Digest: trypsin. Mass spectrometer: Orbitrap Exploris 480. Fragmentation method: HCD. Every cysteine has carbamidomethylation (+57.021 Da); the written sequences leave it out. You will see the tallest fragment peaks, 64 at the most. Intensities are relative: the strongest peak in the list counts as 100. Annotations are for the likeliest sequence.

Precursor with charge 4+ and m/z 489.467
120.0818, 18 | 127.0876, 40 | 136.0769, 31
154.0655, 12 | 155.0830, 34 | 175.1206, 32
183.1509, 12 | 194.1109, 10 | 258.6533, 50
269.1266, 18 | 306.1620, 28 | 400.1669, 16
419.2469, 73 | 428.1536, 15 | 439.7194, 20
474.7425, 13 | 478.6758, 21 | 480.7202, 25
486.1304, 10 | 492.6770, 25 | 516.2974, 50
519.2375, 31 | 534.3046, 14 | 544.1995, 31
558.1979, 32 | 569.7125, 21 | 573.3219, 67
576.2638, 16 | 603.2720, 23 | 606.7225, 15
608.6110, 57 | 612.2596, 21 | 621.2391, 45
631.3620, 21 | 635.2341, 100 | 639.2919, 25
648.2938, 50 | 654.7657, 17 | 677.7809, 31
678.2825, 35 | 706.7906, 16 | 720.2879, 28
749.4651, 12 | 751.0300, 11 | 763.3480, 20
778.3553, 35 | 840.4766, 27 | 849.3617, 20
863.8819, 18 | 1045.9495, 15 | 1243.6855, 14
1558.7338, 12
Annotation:
y1 +R 175.1206
y2 +M 306.1620
y3 +L 419.2469
y4 +P 516.2974
y4²⁺ 258.6533
y5 +G 573.3219
y8 +PGI 840.4766
y12²⁺ 648.2938
y14²⁺ +PY 778.3553
y16²⁺ +GN 863.8819
b4 400.1669
y12-H2O²⁺ 639.2919
PGN internal 269.1266
imm(Y) 136.0769
Candidate: MPGNPYSSNEPGIGPLMR and a calcium ion in place of two protons (+37.947 Da), position not fixed by the fragments
P(correct): 90%
Other contenders: none
Neutral mass: 1953.839 Da